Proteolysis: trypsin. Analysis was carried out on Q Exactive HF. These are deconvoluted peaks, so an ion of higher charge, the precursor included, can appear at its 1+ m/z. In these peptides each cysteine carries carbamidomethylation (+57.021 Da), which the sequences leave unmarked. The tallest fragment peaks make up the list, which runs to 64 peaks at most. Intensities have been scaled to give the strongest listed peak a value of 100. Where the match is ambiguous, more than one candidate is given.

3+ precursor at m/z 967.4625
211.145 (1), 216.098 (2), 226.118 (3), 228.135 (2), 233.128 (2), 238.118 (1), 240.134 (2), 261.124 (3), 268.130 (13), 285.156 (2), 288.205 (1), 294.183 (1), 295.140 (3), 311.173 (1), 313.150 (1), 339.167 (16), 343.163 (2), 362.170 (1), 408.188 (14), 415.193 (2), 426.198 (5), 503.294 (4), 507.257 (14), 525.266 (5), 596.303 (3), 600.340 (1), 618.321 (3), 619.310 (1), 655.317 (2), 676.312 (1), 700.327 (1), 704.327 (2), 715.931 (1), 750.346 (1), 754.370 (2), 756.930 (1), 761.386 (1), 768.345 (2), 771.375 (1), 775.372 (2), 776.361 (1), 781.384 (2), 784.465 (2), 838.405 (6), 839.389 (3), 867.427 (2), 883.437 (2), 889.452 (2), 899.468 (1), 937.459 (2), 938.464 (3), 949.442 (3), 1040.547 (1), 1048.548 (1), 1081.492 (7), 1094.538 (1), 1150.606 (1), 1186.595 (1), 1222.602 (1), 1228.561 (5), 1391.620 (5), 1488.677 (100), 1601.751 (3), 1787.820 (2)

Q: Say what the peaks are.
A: 503.294 is y_5, 618.321 is y_6, 781.384 is y_7, 838.405 is y_8, 1081.492 is y_10, 1391.620 is y_12, 1488.677 is y_13, 1601.751 is y_14, 1787.820 is y_16, 268.130 is b_3, 339.167 is b_4, 426.198 is b_5, 525.266 is b_6, 596.303 is b_7, 768.345 is b_9, 867.427 is b_10, 949.442 is y_9-NH3, 408.188 is b_5-H2O, 507.257 is b_6-H2O, 750.346 is b_9-H2O, 240.134 is a_3, 311.173 is a_4, 211.145 is internal-LP, 226.118 is internal-GPA, 228.135 is internal-VAG, 233.128 is internal-PY-CO, 261.124 is internal-PY, 313.150 is internal-GPAS, 343.163 is internal-VAGD, 362.170 is internal-DVF

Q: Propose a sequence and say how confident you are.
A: (ac)-AGPASVAGDVFVDALPYFDQGYDATGVR 0.99

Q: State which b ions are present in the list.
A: b3, b4, b5, b6, b7, b9 and b10.

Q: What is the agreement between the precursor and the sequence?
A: From the calculated m/z, 967.4628, an error of -0.3 ppm follows.

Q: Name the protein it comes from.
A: Pre-mRNA-splicing factor SPF27 (bcas2, Q5RKQ0), residues 2 to 29.

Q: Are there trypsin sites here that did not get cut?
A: None were missed.